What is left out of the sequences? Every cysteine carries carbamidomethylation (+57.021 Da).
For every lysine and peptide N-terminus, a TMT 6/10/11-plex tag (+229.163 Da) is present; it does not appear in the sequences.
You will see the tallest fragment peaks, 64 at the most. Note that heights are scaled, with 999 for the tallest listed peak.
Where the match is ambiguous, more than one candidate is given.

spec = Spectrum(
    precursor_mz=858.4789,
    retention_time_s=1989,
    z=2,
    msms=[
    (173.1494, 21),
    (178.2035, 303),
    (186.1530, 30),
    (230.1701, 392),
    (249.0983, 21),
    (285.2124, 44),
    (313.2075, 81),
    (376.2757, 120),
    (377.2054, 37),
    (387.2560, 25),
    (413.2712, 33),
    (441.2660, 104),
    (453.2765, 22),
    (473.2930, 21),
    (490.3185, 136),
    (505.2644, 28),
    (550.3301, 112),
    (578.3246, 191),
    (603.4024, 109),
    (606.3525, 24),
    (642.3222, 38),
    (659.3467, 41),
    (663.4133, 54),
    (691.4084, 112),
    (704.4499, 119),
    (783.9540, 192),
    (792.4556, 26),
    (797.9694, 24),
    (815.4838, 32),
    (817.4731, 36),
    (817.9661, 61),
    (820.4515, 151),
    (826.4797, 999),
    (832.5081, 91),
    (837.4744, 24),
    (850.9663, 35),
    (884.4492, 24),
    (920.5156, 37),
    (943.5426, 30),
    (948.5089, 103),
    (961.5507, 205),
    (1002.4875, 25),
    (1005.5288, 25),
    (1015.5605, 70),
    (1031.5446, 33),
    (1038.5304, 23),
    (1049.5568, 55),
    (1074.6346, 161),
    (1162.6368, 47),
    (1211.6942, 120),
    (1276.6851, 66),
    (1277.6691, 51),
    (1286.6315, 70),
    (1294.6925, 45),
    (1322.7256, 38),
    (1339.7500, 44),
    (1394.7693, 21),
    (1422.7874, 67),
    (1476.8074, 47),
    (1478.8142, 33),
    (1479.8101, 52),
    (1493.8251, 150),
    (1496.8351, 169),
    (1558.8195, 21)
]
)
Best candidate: M(ox)QHLEQTLNK
Conf.: very strong, 99%
Modifications: oxidation on M1; Formula: C68[13C]8H128N18[15N]2O22S; Calculated mass: 1714.9442 Da; Backbone bonds with an ion: 9 of 9; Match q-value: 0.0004; Measured neutral mass: 1714.943 Da; Stretches of unproven order: none
Fragment ions:
* 230.17 = tag ion
* 376.28 = y1
* 377.21 = b1
* 441.27 = b2-CH4SO
* 473.29 = y2-NH3
* 490.32 = y2
* 505.26 = b2
* 578.32 = b3-CH4SO
* 603.40 = y3
* 606.35 = y8^2+
* 642.32 = b3
* 691.41 = b4-CH4SO
* 704.45 = y4
* 815.48 = y5-NH3
* 820.45 = b5-CH4SO
* 826.48 = parent-CH4SO^2+
* 832.51 = y5
* 884.45 = b5
* 943.54 = y6-H2O
* 948.51 = b6-CH4SO
* 961.55 = y6
* 1049.56 = b7-CH4SO
* 1074.63 = y7
* 1162.64 = b8-CH4SO
* 1211.69 = y8
* 1276.69 = b9-CH4SO
* 1322.73 = y9-NH3
* 1339.75 = y9

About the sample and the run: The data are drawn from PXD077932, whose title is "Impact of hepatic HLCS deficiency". Biological source: Mus musculus. Experimental condition: run type: fraction series; material: liver; genotype: Hlcs floxed; time: 24 h fasted; tmt mix: eGFP-injected control and iCre-injected Hlcs liver knockout; fraction: 3. The digesting enzyme was trypsin. Fragmentation was carried out by HCD, with Orbitrap Fusion Lumos as the instrument.